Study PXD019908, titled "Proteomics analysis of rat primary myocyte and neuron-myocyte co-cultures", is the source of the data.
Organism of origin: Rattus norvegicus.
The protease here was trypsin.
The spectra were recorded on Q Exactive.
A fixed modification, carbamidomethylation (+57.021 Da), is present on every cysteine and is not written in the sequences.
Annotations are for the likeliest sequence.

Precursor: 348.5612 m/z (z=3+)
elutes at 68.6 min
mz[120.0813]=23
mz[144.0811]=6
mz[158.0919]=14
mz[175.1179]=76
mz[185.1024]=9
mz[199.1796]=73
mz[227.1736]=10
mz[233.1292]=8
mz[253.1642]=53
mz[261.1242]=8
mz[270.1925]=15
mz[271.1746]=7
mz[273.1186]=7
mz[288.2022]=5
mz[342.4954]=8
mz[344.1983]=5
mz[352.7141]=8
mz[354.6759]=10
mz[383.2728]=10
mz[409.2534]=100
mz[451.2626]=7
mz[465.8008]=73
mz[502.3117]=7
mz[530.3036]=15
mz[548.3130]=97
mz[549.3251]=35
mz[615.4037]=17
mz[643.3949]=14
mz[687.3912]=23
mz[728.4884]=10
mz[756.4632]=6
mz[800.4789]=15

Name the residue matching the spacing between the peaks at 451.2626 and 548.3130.
Spacing 97.0504 -> proline (P), residue mass 97.0528.

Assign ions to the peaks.
158.0919 = y1-NH3, 175.1179 = y1, 199.1796 = a2, 227.1736 = b2, 233.1292 = PY-CO internal, 261.1242 = PY internal, 270.1925 = y2-H2O, 271.1746 = y2-NH3, 288.2022 = y2, 344.1983 = y5-NH3 2+, 352.7141 = y5 2+, 383.2728 = IIR internal, 409.2534 = y6 2+, 451.2626 = y3, 465.8008 = y7 2+, 530.3036 = y4-H2O, 548.3130 = y4, 687.3912 = y5-NH3, 756.4632 = b6, 800.4789 = y6-NH3

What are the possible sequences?
LIIRPYLR
Estimated confidence: 0.99

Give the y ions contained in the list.
y1, y2, y3, y4, y5, y6 and y7.

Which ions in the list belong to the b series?
b2 and b6.

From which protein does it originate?
DnaJ homolog subfamily C member 11 (Dnajc11, A6IUF7), residues 406 to 413.

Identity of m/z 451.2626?
mz=451.2626; ion=y3; description=the last 3 residues (YLR), charge 1+